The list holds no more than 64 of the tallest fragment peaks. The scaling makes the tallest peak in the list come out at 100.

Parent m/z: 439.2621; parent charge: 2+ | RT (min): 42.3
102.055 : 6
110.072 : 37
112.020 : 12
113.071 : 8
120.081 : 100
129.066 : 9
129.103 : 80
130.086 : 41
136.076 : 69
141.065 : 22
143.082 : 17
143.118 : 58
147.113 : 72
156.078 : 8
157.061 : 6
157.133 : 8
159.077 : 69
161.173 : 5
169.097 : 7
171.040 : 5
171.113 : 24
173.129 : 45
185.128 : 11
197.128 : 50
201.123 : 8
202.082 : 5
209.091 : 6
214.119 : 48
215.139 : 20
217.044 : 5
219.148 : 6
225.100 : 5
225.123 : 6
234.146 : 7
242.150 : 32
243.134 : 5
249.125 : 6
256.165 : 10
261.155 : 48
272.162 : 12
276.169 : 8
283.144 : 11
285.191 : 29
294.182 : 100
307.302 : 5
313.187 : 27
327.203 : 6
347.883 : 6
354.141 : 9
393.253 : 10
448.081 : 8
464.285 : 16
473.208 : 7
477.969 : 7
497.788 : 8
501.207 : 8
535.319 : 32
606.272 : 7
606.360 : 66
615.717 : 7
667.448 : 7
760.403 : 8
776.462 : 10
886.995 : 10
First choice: TGLAAAVFK
Est. probability: 0.99
Not ruled out: none in contention
Modifications: none
Elemental formula: C41H68N10O11
Bond coverage: 8 of 8
Measured neutral mass: 876.510 Da
Fragment assignments: immonium F at 120.081 | y1-H2O at 129.103 | y1-NH3 at 130.086 | b2-H2O at 141.065 | y1 at 147.113 | b2 at 159.077 | int(AAA) at 214.119 | int(GLA) at 242.150 | int(LAA) at 256.165 | b3 at 272.162 | y2-H2O at 276.169 | y2 at 294.182 | int(GLAA) at 313.187 | int(LAAA) at 327.203 | y3 at 393.253 | y4 at 464.285 | y5 at 535.319 | y6 at 606.360 | y8 at 776.462

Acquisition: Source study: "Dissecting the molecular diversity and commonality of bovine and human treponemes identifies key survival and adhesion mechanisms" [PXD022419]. Sample conditions: organism: Treponema pedis; material: cell pellet. Cleaved with trypsin. Note that the instrument was Q Exactive.